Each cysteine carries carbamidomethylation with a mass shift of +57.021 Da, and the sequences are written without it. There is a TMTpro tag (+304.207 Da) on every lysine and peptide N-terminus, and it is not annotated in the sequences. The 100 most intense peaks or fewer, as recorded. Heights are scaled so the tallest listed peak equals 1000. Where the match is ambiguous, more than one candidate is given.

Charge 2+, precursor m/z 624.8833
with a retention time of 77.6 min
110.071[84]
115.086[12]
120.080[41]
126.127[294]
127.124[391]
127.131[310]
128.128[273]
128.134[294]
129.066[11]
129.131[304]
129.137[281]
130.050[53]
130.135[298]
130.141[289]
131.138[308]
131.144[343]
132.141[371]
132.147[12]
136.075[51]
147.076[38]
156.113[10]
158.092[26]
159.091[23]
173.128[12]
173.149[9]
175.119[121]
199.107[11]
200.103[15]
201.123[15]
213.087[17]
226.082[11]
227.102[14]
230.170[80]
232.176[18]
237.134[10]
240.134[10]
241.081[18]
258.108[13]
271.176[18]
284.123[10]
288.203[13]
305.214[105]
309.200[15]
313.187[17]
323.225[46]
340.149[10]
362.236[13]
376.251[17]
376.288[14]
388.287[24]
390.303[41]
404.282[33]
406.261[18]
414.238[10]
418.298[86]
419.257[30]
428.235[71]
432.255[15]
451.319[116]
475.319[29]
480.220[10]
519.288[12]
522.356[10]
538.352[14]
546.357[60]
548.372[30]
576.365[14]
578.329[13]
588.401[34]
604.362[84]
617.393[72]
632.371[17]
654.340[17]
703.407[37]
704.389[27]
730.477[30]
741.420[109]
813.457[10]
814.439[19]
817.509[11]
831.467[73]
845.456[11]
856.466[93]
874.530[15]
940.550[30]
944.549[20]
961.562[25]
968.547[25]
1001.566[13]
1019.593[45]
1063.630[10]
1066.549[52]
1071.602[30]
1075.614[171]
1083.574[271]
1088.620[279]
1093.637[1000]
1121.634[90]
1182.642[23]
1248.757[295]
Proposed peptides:
1. IQALSGSLR (prob. 99%)
PTMs: only the fixed ones; Formula: C48[13C]7H98N14[15N]2O16; Calculated mass: 1247.7522 Da; Explained intensity: 58%; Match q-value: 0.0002; Protein match: Tenascin (Tnc, Q80YX1); Species: Mus musculus
Fragment ions: 126.127 reporter ion, 127.124 reporter ion, 127.131 reporter ion, 128.128 reporter ion, 128.134 reporter ion, 129.131 reporter ion, 129.137 reporter ion, 130.135 reporter ion, 130.141 reporter ion, 131.138 reporter ion, 131.144 reporter ion, 132.141 reporter ion, 132.147 reporter ion, 158.092 y1-NH3, 175.119 y1, 271.176 y2-NH3, 288.203 y2, 305.214 tag ion, 390.303 a1, 418.298 b1, 432.255 y4, 519.288 y5, 546.357 b2, 617.393 b3, 632.371 y6, 703.407 y7, 730.477 b4, 813.457 y8-H2O, 814.439 y8-NH3, 817.509 b5, 831.467 y8, 874.530 b6, 961.562 b7, 1248.757 prec

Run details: Sample origin: Mus musculus. Sample details: material: chondrocytes; extract: total protein (unenriched); fraction: 02. Enzymatic digestion was performed using trypsin. Source instrument: Orbitrap Fusion Lumos.